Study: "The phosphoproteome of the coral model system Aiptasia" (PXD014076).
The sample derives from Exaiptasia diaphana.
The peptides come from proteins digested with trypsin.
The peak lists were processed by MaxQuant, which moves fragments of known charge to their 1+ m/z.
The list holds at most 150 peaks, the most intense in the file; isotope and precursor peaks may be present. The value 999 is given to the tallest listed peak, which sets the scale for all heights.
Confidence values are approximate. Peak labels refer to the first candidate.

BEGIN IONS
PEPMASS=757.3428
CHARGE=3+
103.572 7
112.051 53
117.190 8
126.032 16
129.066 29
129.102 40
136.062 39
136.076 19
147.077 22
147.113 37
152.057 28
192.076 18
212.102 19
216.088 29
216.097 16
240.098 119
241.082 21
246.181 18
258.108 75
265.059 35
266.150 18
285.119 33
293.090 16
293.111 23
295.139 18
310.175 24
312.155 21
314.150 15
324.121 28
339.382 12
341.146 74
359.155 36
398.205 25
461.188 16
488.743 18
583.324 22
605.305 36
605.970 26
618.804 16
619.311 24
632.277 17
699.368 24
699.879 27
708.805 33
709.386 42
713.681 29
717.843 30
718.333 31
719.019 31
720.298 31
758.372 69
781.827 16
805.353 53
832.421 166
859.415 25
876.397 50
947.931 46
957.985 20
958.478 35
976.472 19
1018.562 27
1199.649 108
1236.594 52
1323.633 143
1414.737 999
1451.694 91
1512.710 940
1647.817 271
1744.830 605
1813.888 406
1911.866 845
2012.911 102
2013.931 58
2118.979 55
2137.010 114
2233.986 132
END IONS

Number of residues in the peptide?
A total of 19 residues.

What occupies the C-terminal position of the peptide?
Lysine (K)

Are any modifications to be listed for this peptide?
Yes, record phosphorylation on S5.

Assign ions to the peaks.
y16 1911.866; y16-H3PO4 1813.888; y14 1647.817; y11 1323.633; b2-H2O 240.098; y17 2012.911; y12 1451.694; b2 258.108; b3-H2O 341.146; y10 1236.594; y16-NH3^2 947.931; y1-H2O 129.102; y1 147.113; b3 359.155; y8-H2O 958.478; y12-NH3^2 717.843; y2 310.175; y10^2 isotope 619.311; y2-NH3^2 147.077; b2-NH3 241.082; y17-H3PO4^2 957.985; Imm-Y 136.076; y8 976.472; y8^2 488.743; y10^2 618.804

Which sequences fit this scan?
EQTPS(ph)PVQSPYHNQSSLYK (prob. 95%)

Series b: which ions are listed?
b2 and b3.

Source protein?
Carboxylic ester hydrolase (A0A913WX74), residues 607 to 625.